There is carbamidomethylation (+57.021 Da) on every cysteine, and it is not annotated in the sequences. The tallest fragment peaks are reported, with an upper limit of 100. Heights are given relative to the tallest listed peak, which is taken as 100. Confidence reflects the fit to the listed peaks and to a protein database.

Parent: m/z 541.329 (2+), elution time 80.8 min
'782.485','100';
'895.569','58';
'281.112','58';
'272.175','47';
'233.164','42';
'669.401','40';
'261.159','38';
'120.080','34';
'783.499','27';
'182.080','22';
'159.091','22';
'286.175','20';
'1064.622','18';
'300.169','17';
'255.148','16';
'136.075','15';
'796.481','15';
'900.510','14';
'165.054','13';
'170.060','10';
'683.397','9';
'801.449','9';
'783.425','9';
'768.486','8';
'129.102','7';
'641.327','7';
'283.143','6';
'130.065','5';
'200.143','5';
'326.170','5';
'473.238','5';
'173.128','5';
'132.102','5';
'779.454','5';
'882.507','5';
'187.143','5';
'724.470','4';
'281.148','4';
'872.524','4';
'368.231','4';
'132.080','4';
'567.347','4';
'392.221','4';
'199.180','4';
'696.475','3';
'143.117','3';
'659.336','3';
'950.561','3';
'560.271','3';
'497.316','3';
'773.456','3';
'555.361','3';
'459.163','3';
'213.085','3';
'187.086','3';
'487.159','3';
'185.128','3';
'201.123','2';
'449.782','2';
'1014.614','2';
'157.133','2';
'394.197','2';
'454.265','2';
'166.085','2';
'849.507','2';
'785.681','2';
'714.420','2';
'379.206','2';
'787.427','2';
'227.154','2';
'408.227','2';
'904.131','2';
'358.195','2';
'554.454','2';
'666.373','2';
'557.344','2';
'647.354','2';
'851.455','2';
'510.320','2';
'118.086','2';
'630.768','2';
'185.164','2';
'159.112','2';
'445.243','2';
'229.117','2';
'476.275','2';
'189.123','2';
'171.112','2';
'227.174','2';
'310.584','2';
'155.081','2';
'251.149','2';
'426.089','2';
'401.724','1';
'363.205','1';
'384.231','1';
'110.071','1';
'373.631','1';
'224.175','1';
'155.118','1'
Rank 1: WLINRLPGL (very high)
Modifications: none; Elemental formula: C52H84N14O11; Calculated mass: 1080.6444 Da; Bond coverage: 8 of 8; Neutral mass: 1080.643 Da; Order not shown by the fragments: none
What each peak is:
mz,ion
132.10,y1
189.12,y2
286.18,y3
555.36,y5
669.40,y6
782.49,y7
895.57,y8
300.17,b2
683.40,b5
796.48,b6
950.56,b8
171.11,y2-H2O
666.37,b5-NH3
779.45,b6-NH3
272.18,a2
768.49,a6
384.23,int INR
497.32,int LINR
159.09,immonium W

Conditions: PMA-differentiated THP-1 cells infected with BCG-GFP; lysis, immunoprecipitation with W6/32 (HLA class I), acid elution, RP-HPLC cleanup into two pooled fractions (odd/even); nanoLC-MS/MS on Orbitrap Fusion Lumos, HCD, searched with no enzyme specificity. The sample: organism: Homo sapiens infected with Mycobacterium bovis BCG; strain: THP-1; material: macrophage-like cells (PMA-differentiated); treatment: infection with BCG-GFP; extract: HLA class I-bound peptides (W6/32 immunoprecipitation); fraction: pooled even HPLC fractions. Keep in mind that nobody digested this sample with a protease before measuring it. Source instrument: Orbitrap Fusion Lumos.